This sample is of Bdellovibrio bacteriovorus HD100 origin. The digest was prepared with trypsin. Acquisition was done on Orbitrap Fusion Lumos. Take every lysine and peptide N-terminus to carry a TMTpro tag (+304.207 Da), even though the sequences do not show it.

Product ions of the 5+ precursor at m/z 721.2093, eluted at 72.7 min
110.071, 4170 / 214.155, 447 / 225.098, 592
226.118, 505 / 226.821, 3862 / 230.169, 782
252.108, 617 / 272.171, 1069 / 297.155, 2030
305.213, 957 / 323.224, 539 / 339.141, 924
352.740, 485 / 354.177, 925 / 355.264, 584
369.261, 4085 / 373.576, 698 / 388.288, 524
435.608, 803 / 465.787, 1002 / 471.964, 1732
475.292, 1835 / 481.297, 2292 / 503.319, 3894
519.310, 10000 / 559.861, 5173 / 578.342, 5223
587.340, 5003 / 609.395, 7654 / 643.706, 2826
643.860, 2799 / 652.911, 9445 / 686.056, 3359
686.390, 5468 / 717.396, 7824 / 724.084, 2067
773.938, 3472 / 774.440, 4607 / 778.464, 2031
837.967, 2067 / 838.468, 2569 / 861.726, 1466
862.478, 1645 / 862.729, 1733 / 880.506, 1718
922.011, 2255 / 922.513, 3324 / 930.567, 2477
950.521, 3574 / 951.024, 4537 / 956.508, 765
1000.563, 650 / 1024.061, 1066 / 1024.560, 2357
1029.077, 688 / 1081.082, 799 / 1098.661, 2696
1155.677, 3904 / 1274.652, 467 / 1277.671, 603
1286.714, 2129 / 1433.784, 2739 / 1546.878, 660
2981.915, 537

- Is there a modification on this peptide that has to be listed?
  No, there is none to report.

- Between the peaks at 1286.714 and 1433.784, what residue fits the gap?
  The spacing of 147.070 matches phenylalanine (F), whose residue mass is 147.068.

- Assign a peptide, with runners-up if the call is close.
  #1 KPGNLVSHNFGPAQIFMGPAPEKPR (prob. 99%)

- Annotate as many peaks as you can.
  imm H at 110.07, int(SH) at 225.10, int(GPA) at 226.12, int(HN) at 252.11, y2 at 272.17, int(PAQ) at 297.16, intact tag at 305.21, int(SHN) at 339.14, y3^2 at 352.74, int(GPAQ) at 354.18, b1^2 at 369.26, y5^2 at 465.79, b8^3 at 481.30, b4^2 at 503.32, b9^3 at 519.31, b5^2 at 559.86, y8^2 at 578.34, b11^3 at 587.34, b6^2 at 609.40, y9^2 at 643.86, b7^2 at 652.91, b14^3 at 686.06, b14^3 13C at 686.39, y10^2 at 717.40, y11^2 at 773.94, y11^2 13C at 774.44, b9^2 at 778.46, y12^2 at 837.97, y12^2 13C at 838.47, b11^2 at 880.51, y14^2 at 922.01, y14^2 13C at 922.51, y5 at 930.57, y15^2 at 950.52, y15^2 13C at 951.02, y16^2 at 1024.06, y16^2 13C at 1024.56, y17^2 at 1081.08, y7 at 1098.66, y8 at 1155.68, y9 at 1286.71, y10 at 1433.78, y11 at 1546.88

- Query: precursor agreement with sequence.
  Compared with the calculated m/z (721.2107), the error amounts to -2.0 ppm.

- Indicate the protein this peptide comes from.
  Putative cytochrome c biogenesis protein (Bd1604, Q6MMM2), residues 220 to 244.

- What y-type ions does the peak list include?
  y2, y3, y5, y7, y8, y9, y10, y11, y12, y14, y15, y16 and y17.